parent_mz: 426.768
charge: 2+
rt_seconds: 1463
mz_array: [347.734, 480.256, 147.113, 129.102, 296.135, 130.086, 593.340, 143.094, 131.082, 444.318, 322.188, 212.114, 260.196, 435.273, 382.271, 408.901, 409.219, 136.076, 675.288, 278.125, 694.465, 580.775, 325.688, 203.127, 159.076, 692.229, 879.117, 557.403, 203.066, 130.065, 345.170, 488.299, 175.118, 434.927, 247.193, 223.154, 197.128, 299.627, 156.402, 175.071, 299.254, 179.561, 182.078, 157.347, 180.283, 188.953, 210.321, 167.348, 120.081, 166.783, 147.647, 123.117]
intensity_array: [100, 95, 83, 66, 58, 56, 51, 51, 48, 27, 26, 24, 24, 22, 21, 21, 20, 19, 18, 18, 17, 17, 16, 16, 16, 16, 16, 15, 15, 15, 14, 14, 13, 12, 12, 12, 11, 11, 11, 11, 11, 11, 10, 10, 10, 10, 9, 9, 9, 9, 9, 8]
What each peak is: 147.113 y1 +K | 260.196 y2 +L | 444.318 y4 +AL | 557.403 y5 +L | 694.465 y6 +H | 347.734 y6++ | 159.076 b2 +SA | 296.135 b3 +H | 409.219 b4 +L | 480.256 b5 +A | 593.340 b6 +L | 129.102 y1-H2O | 130.086 y1-NH3 | 278.125 b3-H2O | 131.082 a2 | 322.188 int AHL | 435.273 int HLAL
Sequences that fit:
#1 SAHLALLK - 99%
Modified residues: none
Intensity explained: 60%
Bond coverage: 6 of 7
Protein: Large ribosomal subunit protein uL2 (rplB, A0A2K8UDJ3)
Organism: Candidatus Thiodictyon
Stretches of unproven order: S1-A2

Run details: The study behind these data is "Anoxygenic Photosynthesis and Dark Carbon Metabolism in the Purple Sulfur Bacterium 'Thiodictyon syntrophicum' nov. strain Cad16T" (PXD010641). This sample is of Candidatus Thiodictyon syntrophicum str. Cad16 origin. Recorded for this sample: strain: Cad16T; genome: GCA_002813775.1; material: cells from in situ dialysis bag culture; medium: autotrophic Pfennig's medium II; setting: Lake Cadagno chemocline, in situ. The enzyme used for digestion was trypsin. The instrument in this experiment was Q Exactive; ions were fragmented by HCD.